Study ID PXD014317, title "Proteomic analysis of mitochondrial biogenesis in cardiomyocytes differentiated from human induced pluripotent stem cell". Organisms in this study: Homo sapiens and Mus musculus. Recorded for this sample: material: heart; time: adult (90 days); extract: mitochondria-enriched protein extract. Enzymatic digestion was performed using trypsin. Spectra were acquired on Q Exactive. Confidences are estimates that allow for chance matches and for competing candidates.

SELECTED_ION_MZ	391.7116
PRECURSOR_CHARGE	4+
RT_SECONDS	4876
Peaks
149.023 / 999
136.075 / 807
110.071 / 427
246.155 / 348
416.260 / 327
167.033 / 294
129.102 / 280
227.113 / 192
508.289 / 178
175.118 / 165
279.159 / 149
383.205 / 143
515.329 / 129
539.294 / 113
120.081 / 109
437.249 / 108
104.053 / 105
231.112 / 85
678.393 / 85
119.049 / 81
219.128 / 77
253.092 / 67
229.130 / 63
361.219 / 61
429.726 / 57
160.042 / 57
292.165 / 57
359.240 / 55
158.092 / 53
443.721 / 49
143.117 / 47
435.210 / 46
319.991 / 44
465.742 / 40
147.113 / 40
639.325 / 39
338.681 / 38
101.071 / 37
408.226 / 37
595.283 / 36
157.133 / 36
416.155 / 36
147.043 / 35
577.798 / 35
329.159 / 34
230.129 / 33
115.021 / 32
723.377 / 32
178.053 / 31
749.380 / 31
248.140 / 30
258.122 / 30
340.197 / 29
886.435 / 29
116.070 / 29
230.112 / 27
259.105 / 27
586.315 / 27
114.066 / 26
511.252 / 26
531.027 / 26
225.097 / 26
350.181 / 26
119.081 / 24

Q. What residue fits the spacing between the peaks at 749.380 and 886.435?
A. The step is 137.055; histidine (H) has residue mass 137.059 and matches it.

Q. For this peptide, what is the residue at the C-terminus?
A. Residue: arginine (R).

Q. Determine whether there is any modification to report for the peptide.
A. Negative.

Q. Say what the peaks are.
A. y_1 +R at 175.118 | y_2 +A at 246.155 | y_3 +I at 359.240 | y_4 +G at 416.260 | y_5 +V at 515.329 | y_6 +Y at 678.393 | y_7²⁺ +H at 408.226 | y_8²⁺ +D at 465.742 | y_10²⁺ +QI at 586.315 | b_2 +YK at 292.165 | b_6 at 749.380 | b_7 +H at 886.435 | b_7²⁺ at 443.721 | y_1-NH3 at 158.092 | y_2-NH3 at 229.130 | y_10-NH3²⁺ at 577.798 | b_7-NH3²⁺ at 435.210 | internal DH-CO at 225.097 | internal TQ at 230.112 | internal DH at 253.092 | internal DHY at 416.155 | immonium Q at 101.071 | immonium H at 110.071 | immonium Y at 136.075

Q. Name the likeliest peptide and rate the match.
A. YKTQIDHYVGIAR 99%